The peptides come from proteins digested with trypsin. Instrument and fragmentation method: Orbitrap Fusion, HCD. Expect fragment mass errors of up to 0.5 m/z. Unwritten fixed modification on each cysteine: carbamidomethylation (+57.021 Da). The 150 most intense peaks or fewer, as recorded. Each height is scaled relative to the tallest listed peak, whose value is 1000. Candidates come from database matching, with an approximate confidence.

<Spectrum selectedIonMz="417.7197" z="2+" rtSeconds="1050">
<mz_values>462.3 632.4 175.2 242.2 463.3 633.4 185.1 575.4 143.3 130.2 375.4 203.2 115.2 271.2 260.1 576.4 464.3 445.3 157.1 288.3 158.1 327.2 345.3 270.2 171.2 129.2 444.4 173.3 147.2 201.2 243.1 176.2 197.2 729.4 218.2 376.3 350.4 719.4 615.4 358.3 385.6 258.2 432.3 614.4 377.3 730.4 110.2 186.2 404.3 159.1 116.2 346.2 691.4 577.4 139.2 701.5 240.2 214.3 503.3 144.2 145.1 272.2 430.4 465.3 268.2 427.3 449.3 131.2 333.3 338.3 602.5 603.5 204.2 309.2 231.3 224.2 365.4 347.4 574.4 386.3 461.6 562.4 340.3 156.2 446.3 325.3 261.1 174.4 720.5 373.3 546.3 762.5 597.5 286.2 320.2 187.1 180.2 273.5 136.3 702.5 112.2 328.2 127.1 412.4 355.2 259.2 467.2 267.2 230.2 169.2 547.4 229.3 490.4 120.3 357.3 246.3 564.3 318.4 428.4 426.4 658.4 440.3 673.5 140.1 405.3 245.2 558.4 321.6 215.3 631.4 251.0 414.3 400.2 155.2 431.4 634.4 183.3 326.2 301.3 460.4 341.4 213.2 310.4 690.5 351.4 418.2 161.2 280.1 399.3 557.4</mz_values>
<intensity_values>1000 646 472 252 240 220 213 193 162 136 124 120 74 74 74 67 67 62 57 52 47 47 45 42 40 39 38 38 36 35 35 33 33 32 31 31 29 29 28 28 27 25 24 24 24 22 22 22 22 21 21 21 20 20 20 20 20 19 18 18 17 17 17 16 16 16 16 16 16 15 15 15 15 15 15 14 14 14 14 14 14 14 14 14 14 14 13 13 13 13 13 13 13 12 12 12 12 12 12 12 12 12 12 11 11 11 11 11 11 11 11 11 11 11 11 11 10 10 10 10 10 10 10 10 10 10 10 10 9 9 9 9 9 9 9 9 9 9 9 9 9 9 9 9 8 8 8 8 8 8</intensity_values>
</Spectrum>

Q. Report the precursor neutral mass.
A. Take the m/z, subtract 1.00728, multiply what remains by 2, and you get 833.425 Da.

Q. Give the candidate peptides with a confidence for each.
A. DSGISSIR, 99%

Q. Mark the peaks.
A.
175.2: y(1)
288.3: y(2)
375.4: y(3)
462.3: y(4)
575.4: y(5)
632.4: y(6)
719.4: y(7)
203.2: b(2)
260.1: b(3)
157.1: y(1)-H2O
270.2: y(2)-H2O
271.2: y(2)-NH3
358.3: y(3)-NH3
444.4: y(4)-H2O
445.3: y(4)-NH3
614.4: y(6)-H2O
615.4: y(6)-NH3
701.5: y(7)-H2O
185.1: b(2)-H2O
242.2: b(3)-H2O
345.3: a(4)
432.3: a(5)
376.3: y(3) iso1
446.3: y(4)-NH3 iso1
463.3: y(4) iso1
576.4: y(5) iso1
633.4: y(6) iso1
720.5: y(7) iso1